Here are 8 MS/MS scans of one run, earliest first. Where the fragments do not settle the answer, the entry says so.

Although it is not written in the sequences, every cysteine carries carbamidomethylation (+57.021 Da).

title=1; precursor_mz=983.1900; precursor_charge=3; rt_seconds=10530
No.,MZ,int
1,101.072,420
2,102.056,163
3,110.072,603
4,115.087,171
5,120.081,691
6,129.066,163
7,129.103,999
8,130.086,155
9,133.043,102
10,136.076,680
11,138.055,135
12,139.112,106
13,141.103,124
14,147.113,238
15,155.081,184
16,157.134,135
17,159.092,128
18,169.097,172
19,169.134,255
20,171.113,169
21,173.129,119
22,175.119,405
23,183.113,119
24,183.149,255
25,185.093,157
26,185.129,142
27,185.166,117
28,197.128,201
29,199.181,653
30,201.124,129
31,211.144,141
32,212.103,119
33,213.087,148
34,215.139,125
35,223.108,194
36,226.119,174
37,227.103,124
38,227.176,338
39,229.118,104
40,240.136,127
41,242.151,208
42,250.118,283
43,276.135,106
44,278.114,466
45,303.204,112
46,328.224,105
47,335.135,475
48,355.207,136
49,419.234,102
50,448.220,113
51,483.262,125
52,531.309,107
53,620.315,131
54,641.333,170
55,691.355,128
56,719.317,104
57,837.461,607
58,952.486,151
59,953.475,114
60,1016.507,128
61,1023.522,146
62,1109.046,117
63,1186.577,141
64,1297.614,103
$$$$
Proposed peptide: IITFTKNNQFQALLQYADPVSAQHAK selected as M+1
Assignment confidence: 0.90
Lower-ranked matches: nothing close
Matched peaks: 129.103 (y1-H2O+) | 120.081 (imm F) | 136.076 (imm Y) | 199.181 (a2+) | 837.461 (y8+) | 110.072 (imm H) | 101.072 (imm Q) | 227.176 (b2+) | 147.113 (y1+) | 641.333 (y6+) | 130.086 (y1-NH3+) | 952.486 (y9+) | 1023.522 (y10+) | 1186.577 (y11+) | 355.207 (y3+) | 620.315 (internal PVSAQH) | 201.124 (y2-NH3+) | 483.262 (y4+) | 328.224 (b3+) | 1297.614 (y12-NH3+) | 419.234 (y8++)

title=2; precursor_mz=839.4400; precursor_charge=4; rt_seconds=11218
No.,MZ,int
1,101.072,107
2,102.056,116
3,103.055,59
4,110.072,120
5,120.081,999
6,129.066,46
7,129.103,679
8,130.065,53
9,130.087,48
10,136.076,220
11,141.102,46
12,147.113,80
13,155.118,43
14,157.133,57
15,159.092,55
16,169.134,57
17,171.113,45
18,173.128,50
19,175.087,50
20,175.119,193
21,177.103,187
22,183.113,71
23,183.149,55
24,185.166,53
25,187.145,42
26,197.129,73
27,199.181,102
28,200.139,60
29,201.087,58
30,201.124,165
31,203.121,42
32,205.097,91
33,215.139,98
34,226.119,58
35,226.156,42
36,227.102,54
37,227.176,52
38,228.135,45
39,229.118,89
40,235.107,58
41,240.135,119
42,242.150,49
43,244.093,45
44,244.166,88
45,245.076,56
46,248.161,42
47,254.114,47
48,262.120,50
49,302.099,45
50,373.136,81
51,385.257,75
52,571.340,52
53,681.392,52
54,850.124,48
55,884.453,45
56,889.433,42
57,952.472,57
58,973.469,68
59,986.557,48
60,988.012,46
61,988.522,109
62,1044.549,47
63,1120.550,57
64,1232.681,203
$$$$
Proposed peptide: VMKGVDDLDFFIGDEAIEKPTYATKWPIR
Assignment confidence: 0.90
Lower-ranked matches: nothing close
Matched peaks: 120.081 (imm F) | 136.076 (imm Y) | 1232.681 (y10+) | 175.119 (y1+) | 102.056 (imm E) | 373.136 (internal GDEA) | 385.257 (y3+) | 973.469 (b9+) | 1120.550 (b10+) | 159.092 (imm W) | 571.340 (y4+) | 1044.549 (y18++) | 988.012 (y17++) | 302.099 (internal GDE) | 203.121 (a2+)

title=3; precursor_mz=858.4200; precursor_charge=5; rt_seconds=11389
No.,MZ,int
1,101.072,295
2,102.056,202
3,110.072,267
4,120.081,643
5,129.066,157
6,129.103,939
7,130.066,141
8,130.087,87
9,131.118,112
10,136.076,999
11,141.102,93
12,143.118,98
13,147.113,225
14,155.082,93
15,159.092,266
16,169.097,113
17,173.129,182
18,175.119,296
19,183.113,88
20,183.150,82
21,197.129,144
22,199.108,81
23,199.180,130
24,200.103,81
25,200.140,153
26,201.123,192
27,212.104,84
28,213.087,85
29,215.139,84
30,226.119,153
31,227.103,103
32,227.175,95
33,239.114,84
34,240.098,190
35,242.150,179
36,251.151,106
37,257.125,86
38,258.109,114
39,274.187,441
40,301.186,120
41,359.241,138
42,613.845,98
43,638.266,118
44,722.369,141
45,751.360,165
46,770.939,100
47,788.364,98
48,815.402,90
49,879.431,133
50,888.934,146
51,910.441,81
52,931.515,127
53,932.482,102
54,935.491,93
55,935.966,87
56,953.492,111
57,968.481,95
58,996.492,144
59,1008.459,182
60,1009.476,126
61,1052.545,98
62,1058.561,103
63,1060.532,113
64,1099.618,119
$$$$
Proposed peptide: QQYESVAAKNLQEAEEWYKSKFADLSEAANRNNDALR selected as M+1
Assignment confidence: 0.85
Lower-ranked matches: nothing close
Matched peaks: 136.076 (imm Y) | 120.081 (imm F) | 175.119 (y1+) | 101.072 (a1+) | 159.092 (imm W) | 102.056 (imm E) | 240.098 (b2-NH3+) | 242.150 (internal VAA) | 888.934 (y16++) | 996.492 (y18++) | 722.369 (y13++) | 359.241 (y3+) | 1060.532 (y19++) | 788.364 (b7-H2O+) | 815.402 (y15++) | 257.125 (b2+) | 239.114 (b2-H2O+) | 910.441 (b23+++)

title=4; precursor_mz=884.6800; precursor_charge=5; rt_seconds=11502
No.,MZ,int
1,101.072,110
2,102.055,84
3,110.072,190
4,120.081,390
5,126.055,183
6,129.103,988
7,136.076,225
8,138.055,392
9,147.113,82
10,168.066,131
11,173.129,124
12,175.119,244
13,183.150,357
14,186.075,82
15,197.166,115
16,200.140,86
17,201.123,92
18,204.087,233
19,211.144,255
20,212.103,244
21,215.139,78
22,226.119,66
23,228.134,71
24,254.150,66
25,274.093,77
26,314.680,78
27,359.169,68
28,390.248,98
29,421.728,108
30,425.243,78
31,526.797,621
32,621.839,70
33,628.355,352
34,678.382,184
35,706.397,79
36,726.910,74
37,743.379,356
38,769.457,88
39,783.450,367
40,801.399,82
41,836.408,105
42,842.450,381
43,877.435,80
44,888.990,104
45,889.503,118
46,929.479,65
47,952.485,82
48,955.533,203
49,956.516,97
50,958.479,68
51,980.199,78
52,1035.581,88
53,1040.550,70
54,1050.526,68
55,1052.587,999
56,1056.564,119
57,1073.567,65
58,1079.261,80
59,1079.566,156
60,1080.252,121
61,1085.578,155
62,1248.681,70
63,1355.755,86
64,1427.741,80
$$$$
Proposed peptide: KLLEGEESRISLPLPNFSSLNLRETNLDSLPLVDTHSKR selected as M+1
Assignment confidence: 0.70
Lower-ranked matches: KLLEGEESRISLPLPNFSSLNLRETN(deam)LDSLPLVDTHSKR [0.05]; KLLEGEESRISLPLPN(deam)FSSLNLRETNLDSLPLVDTHSKR [0.05]; KLLEGEESRISLPLPNFSSLN(deam)LRETNLDSLPLVDTHSKR [0.05]
Matched peaks, taking the likeliest candidate: 1052.587 (y9+) | 526.797 (y9++) | 120.081 (imm F) | 842.450 (y7+) | 783.450 (b14++) | 183.150 (internal LP-CO) | 743.379 (y6+) | 628.355 (y5+) | 211.144 (internal LP) | 175.119 (y1+) | 212.103 (internal PN) | 955.533 (y8+) | 110.072 (imm H) | 678.382 (b12++) | 173.129 (internal IS-CO) | 421.728 (y7++) | 888.990 (b16++) | 390.248 (y3+) | 201.123 (internal IS) | 200.140 (internal LN-CO) | 1355.755 (b12+) | 102.055 (imm E) | 314.680 (y5++) | 980.199 (b26+++) | 425.243 (internal PLVD) | 726.910 (b13++) | 228.134 (internal LN) | 1040.550 (b19-H2O++) | 621.839 (b11++)

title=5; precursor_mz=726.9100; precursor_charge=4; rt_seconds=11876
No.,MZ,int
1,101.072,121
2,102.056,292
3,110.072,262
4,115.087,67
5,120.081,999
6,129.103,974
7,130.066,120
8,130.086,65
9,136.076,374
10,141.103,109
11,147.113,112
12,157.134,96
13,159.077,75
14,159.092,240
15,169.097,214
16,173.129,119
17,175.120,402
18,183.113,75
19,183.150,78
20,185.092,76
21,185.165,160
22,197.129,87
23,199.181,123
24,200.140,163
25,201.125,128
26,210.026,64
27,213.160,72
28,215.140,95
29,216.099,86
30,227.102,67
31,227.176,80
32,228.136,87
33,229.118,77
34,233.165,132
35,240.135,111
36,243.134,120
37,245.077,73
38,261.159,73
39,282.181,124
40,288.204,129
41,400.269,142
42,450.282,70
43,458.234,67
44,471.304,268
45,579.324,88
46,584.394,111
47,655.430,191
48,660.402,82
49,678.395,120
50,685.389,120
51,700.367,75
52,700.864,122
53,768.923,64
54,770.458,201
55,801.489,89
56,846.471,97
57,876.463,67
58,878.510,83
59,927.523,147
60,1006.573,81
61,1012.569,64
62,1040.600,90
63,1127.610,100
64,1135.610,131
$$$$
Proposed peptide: KVSQEILELLNTTTAKEQSIVEKFR
Assignment confidence: 0.99
Lower-ranked matches: nothing close
Matched peaks: 120.081 (imm F) | 175.120 (y1+) | 102.056 (imm E) | 927.523 (b8+) | 1135.610 (y9+) | 101.072 (imm Q) | 685.389 (b6+) | 678.395 (y5+) | 1040.600 (b9+) | 579.324 (y4+) | 878.510 (y7+) | 1006.573 (y8+) | 450.282 (y3+) | 876.463 (y15++) | 768.923 (y13++)

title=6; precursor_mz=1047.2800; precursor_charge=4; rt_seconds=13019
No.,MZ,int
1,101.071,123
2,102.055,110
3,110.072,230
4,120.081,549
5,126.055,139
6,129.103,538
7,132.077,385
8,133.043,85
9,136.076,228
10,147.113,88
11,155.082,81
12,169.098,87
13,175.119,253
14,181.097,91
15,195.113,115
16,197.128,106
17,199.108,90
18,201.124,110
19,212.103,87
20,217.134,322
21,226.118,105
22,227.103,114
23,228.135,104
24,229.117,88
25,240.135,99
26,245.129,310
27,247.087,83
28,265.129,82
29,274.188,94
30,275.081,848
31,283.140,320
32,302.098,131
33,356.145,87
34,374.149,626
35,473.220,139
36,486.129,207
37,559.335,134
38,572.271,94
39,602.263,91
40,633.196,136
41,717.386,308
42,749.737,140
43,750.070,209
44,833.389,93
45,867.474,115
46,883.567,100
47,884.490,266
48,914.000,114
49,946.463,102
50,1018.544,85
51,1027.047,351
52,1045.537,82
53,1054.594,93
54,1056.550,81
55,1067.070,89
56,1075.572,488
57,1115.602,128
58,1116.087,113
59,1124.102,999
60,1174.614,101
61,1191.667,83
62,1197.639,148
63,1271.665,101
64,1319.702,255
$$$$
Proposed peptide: NCVVELNFGQKEEPFFPPPEEFVFIHAVPVEERVR selected as M+1
Assignment confidence: 0.90
Lower-ranked matches: nothing close
Matched peaks: 1124.102 (y19++) | 275.081 (b2+) | 374.149 (b3+) | 120.081 (imm F) | 1075.572 (y18++) | 1027.047 (y17++) | 217.134 (internal PF-CO) | 245.129 (internal PF) | 717.386 (y18+++) | 884.490 (y7+) | 1319.702 (y22++) | 175.119 (y1+) | 110.072 (imm H) | 750.070 (y19+++ isotope) | 1197.639 (y20++) | 749.737 (y19+++) | 473.220 (b4+) | 559.335 (y4+) | 1115.602 (y19-NH3++) | 101.071 (imm Q) | 195.113 (internal PP) | 867.474 (y7-NH3+) | 227.103 (internal EP) | 914.000 (y15++) | 201.124 (internal VE-CO) | 102.055 (imm E) | 197.128 (internal VP) | 228.135 (internal LN) | 274.188 (y2+) | 1054.594 (y9+) | 602.263 (b5+) | 199.108 (internal EP-CO) | 1067.070 (y18-NH3++) | 229.117 (internal VE) | 356.145 (b3-H2O+) | 133.043 (imm C(cam)) | 1018.544 (y17-NH3++) | 1191.667 (y10+) | 247.087 (a2+)

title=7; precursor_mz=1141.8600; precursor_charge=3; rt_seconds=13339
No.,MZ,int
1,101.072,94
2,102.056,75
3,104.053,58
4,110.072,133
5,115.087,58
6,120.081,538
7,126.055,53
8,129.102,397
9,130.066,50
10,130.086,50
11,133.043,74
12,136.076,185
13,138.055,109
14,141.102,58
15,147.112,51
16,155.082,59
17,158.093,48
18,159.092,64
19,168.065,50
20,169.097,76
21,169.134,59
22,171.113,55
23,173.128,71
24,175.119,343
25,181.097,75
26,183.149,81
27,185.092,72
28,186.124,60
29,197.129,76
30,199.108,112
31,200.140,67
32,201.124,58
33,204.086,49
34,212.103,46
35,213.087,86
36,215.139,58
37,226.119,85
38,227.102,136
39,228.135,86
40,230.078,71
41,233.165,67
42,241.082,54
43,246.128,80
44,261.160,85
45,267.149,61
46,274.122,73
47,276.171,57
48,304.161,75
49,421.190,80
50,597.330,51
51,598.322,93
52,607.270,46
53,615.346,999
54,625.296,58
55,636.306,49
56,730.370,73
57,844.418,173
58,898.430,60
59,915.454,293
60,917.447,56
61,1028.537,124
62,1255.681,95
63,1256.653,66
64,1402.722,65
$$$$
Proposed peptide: FFKSDFEENGSMDNVCLFLNLANDPTIER selected as M+1
Assignment confidence: 0.50
Lower-ranked matches: FFKSDFEEN(deam)GSMDNVCLFLNLANDPTIER [0.30]; FFKSDFEENGSMDN(deam)VCLFLNLANDPTIER [0.05]
Matched peaks, taking the likeliest candidate: 615.346 (y5+) | 120.081 (imm F) | 175.119 (y1+) | 915.454 (y8+) | 844.418 (y7+) | 1028.537 (y9+) | 199.108 (internal PT) | 598.322 (y5-NH3+) | 228.135 (internal LN) | 213.087 (internal DP) | 261.160 (internal LF) | 246.128 (internal CL-CO) | 421.190 (internal CLF) | 197.129 (internal TI-H2O) | 102.056 (imm E) | 304.161 (y2+) | 181.097 (internal PT-H2O) | 133.043 (imm C(cam)) | 730.370 (y6+) | 274.122 (internal CL) | 185.092 (internal DP-CO) | 230.078 (internal DN) | 200.140 (internal LN-CO) | 233.165 (internal LF-CO) | 1402.722 (y12+) | 267.149 (a2+) | 898.430 (y8-NH3+) | 104.053 (imm M) | 215.139 (internal TI) | 625.296 (b5+) | 276.171 (internal FK) | 171.113 (internal PT-CO) | 597.330 (y5-H2O+) | 158.093 (y1-NH3+)

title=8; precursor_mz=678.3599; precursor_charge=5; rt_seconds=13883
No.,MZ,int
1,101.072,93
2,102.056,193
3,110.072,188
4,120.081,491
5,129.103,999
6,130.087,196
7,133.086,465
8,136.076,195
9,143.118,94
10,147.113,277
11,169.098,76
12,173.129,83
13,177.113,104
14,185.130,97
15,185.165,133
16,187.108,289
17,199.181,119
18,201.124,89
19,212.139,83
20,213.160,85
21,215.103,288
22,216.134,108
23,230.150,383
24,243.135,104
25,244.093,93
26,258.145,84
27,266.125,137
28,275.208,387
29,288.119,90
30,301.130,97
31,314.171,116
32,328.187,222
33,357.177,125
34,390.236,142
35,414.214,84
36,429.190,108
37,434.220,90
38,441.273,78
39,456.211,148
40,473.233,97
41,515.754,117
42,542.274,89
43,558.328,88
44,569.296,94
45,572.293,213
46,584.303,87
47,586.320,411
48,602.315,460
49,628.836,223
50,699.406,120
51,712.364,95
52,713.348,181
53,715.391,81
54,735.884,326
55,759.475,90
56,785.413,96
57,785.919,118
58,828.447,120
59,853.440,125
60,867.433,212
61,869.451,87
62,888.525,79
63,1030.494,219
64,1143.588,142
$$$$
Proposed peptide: TKENILEEFSKVTEGLVDVILYHQPDDKK
Assignment confidence: 0.99
Lower-ranked matches: nothing close
Matched peaks: 129.103 (y1-H2O+) | 120.081 (imm F) | 602.315 (y5+) | 586.320 (b5+) | 275.208 (y2+) | 230.150 (b2+) | 735.884 (y12++) | 187.108 (y3-NH3++) | 215.103 (internal VD) | 147.113 (y1+) | 628.836 (y10++) | 328.187 (internal LVD) | 1030.494 (y8+) | 572.293 (y9++) | 867.433 (y7+) | 130.087 (y1-NH3+) | 136.076 (imm Y) | 102.056 (imm E) | 110.072 (imm H) | 713.348 (y6-NH3+) | 456.211 (b4-NH3+) | 1143.588 (y9+) | 390.236 (y3+) | 266.125 (internal HQ) | 185.165 (internal LV-CO) | 357.177 (y6-NH3++) | 853.440 (b15++) | 828.447 (b7+) | 699.406 (b6+) | 785.919 (y13++ isotope) | 515.754 (y8++) | 314.171 (internal VDV) | 429.190 (internal YHQ) | 216.134 (internal SK) | 243.135 (internal LE) | 301.130 (internal YH) | 473.233 (b4+) | 785.413 (y13++) | 712.364 (y6-H2O+) | 569.296 (b15+++) | 244.093 (internal EN) | 101.072 (imm Q) | 288.119 (internal TEG) | 434.220 (y7++) | 201.124 (internal VT) | 542.274 (internal LYHQ) | 558.328 (a5+) | 584.303 (y5-H2O+) | 213.160 (internal LV) | 414.214 (internal LYH) | 258.145 (internal KE) | 212.139 (b2-H2O+) | 173.129 (internal VT-CO) | 441.273 (internal DVIL)

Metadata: The biological source of the sample is Homo sapiens. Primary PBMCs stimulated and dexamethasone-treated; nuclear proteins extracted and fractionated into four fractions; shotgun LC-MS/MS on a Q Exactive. Experimental condition: material: peripheral blood mononuclear cells; treatment: inflammatory stimulation plus dexamethasone; extract: nuclear proteins; method: Q Exactive LC-MS/MS. The digesting enzyme was trypsin. Spectra were acquired by HCD fragmentation.